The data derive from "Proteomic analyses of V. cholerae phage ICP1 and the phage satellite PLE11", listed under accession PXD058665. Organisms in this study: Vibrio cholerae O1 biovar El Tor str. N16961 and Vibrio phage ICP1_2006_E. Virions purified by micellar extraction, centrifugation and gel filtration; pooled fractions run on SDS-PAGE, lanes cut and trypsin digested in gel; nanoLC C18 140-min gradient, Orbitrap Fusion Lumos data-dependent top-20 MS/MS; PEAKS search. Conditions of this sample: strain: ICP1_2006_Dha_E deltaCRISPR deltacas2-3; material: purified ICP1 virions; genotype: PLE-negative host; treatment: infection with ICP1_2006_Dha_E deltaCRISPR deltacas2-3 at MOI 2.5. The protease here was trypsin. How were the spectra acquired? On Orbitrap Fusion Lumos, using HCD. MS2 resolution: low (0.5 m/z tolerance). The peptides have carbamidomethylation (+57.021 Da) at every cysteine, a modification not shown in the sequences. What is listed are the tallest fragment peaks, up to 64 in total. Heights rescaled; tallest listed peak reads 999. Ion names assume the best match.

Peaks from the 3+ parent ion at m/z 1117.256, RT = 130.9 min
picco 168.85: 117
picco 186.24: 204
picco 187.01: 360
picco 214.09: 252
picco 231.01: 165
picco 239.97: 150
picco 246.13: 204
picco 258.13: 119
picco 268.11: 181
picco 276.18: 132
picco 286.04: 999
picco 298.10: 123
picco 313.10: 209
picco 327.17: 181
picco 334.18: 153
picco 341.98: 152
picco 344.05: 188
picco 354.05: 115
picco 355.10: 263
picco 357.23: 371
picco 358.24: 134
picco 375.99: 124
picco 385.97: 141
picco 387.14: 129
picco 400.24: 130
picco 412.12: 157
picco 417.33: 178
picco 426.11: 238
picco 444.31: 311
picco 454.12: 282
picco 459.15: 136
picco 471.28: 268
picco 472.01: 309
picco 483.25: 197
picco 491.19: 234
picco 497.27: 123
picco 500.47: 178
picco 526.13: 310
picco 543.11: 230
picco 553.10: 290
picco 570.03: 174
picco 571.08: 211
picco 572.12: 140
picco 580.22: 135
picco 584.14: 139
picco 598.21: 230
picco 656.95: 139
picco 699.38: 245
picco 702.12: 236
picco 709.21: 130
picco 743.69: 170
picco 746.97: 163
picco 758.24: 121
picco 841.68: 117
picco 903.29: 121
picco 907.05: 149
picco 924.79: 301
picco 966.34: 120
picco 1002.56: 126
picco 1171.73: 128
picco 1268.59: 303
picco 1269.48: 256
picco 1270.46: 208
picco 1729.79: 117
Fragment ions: 246.13 y2+, 459.15 y4+, 1171.73 y12+, 1268.59 y13+, 1729.79 y17+, 187.01 b2+, 286.04 b3+, 357.23 b4+, 471.28 b5+, 327.17 y3-H2O+, 268.11 b3-H2O+, 454.12 b5-NH3+, 709.21 b8-NH3+, 258.13 a3+, 1269.48 y13+ M+1
Peptide call: ADVANVVGFIDDQ[+0.9840]QFGEFKPAVGTTALVNVVK (20%) or ADVANVVGFIDDQQ[+0.9840]FGEFKPAVGTTALVNVVK (15%) or ADVANVVGFIDDQQFGEFKPAVGTTALVN[+0.9840]VVK (15%) or ADVAN[+0.9840]VVGFIDDQQFGEFKPAVGTTALVNVVK (15%)
Observed mass: 3348.746 Da